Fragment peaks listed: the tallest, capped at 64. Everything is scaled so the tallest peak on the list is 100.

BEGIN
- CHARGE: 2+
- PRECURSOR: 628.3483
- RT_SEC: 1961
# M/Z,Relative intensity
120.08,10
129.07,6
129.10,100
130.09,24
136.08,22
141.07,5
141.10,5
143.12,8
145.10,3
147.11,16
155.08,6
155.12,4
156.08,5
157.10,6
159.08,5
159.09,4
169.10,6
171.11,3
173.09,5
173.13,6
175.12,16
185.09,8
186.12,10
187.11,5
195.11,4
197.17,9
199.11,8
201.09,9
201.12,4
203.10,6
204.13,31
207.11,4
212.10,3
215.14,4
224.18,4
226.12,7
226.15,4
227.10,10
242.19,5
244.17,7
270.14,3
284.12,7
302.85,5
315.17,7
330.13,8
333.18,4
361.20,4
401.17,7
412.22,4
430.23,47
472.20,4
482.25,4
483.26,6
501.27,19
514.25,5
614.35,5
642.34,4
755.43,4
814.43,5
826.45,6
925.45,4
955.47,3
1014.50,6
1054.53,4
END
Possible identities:
  KLAEEAIAPEGK (confidence 99%)
Precursor mass error: +0.1 ppm | Intensity explained: 57% | Bond coverage: 8 of 11 | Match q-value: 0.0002 | Precursor neutral mass: 1254.682 Da
Assignments:
  129.10 y1-H2O
  430.23 y4
  204.13 y2
  130.09 y1-NH3
  501.27 y5
  147.11 y1
  186.12 y2-H2O
  330.13 AEE internal
  401.17 AEEA internal
  315.17 y3-H2O
  284.12 PEG internal
  1014.50 y10
  483.26 y5-H2O
  614.35 y6
  242.19 b2
  187.11 y2-NH3
  814.43 y8
  642.34 b6
  333.18 y3
  224.18 b2-H2O
  412.22 y4-H2O
  755.43 b7
  925.45 y9-H2O

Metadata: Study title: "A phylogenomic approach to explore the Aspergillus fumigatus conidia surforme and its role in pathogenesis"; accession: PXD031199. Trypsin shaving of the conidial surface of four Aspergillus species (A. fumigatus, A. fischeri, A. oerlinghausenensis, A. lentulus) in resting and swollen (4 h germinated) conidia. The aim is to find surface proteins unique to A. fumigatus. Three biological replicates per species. Sample conditions: material: conidial surface peptides (trypsin shaving); medium: potato dextrose agar. Digestion enzyme: trypsin. The peptides were measured on Q Exactive HF.